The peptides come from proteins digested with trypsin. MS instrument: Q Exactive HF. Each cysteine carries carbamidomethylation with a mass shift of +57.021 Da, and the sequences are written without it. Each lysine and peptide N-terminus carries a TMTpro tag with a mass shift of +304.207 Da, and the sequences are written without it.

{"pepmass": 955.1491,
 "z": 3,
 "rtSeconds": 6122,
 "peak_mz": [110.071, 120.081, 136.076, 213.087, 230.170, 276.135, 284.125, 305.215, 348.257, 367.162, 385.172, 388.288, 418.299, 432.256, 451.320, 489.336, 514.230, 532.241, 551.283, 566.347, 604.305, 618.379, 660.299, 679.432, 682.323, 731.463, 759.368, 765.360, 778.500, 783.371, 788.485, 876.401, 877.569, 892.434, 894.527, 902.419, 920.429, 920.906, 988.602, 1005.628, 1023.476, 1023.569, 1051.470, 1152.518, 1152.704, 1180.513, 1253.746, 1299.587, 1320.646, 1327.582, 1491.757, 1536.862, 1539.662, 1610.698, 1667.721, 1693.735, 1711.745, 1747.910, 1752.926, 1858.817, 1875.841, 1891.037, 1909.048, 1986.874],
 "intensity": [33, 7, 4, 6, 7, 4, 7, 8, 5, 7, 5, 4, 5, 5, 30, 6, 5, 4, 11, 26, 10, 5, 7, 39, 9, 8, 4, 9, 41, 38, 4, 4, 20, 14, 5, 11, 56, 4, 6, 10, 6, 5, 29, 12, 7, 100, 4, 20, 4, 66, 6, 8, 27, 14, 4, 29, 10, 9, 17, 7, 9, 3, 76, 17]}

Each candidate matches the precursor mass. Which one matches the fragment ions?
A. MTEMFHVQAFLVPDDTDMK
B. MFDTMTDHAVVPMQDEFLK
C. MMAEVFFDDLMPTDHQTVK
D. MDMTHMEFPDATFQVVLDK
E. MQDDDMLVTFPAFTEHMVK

D
Ion types: b and y; matched: 1 for A, 1 for B, 1 for C, 21 for D and 1 for E.

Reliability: confident
Assignments:
- 110.071: immonium H
- 120.081: immonium F
- 213.087: int(PD)
- 276.135: int(FQ)
- 284.125: int(PDA)
- 305.215: intact tag
- 385.172: int(PDAT)
- 451.320: y1
- 532.241: int(PDATF)
- 551.283: b2
- 566.347: y2
- 660.299: int(PDATFQ)
- 679.432: y3
- 682.323: b3
- 765.360: b4-H2O
- 778.500: y4
- 783.371: b4
- 877.569: y5
- 892.434: a5
- 902.419: b5-H2O
- 920.429: b5
- 920.906: b13-H2O++
- 988.602: y6-NH3
- 1005.628: y6
- 1023.476: a6
- 1051.470: b6
- 1152.518: a7
- 1152.704: y7
- 1180.513: b7
- 1253.746: y8
- 1299.587: a8
- 1327.582: b8
- 1536.862: y11
- 1539.662: b10
- 1610.698: b11
- 1693.735: b12-H2O
- 1711.745: b12
- 1858.817: b13
- 1986.874: b14